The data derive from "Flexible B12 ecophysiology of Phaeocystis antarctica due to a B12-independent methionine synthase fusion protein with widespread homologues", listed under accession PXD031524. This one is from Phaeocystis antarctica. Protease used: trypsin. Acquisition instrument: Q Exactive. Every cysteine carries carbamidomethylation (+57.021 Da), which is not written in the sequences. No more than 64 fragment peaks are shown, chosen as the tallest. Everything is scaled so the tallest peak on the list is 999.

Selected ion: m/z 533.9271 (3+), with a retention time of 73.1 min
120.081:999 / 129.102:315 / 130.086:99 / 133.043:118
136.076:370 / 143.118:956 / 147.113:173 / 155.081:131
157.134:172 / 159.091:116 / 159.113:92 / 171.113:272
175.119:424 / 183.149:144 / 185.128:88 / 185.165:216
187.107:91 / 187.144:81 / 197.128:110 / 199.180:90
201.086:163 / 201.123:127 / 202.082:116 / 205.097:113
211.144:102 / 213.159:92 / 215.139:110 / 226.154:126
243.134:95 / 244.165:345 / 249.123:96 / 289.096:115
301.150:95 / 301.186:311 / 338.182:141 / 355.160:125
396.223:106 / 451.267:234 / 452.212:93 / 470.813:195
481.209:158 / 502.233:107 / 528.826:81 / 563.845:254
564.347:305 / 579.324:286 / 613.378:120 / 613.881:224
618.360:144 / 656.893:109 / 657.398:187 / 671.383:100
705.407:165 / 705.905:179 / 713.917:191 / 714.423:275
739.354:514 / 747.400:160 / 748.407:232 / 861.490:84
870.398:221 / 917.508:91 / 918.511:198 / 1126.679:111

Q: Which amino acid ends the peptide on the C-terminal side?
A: Arginine, written R.

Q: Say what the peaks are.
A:
immonium F 120.081
immonium C(cam) 133.043
immonium Y 136.076
y1 175.119
y2 338.182
b3-H2O 355.160
y3 451.267
b4-H2O 502.233
y4 579.324
y5 739.354
y6 870.398

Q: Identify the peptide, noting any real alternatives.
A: EKDFPLMCQIYR
Confidence in the match: 99%

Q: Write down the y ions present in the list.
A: y1, y2, y3, y4, y5 and y6.

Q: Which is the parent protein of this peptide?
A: Glycerol-3-phosphate dehydrogenase [NAD(+)] (PANT1444_LOCUS14174, A0A7S0EYM2), residues 353 to 364.

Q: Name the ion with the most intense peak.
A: For m/z 120.081, the assignment is immonium F: the immonium ion of phenylalanine.

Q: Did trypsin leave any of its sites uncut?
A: n = 1; after K2.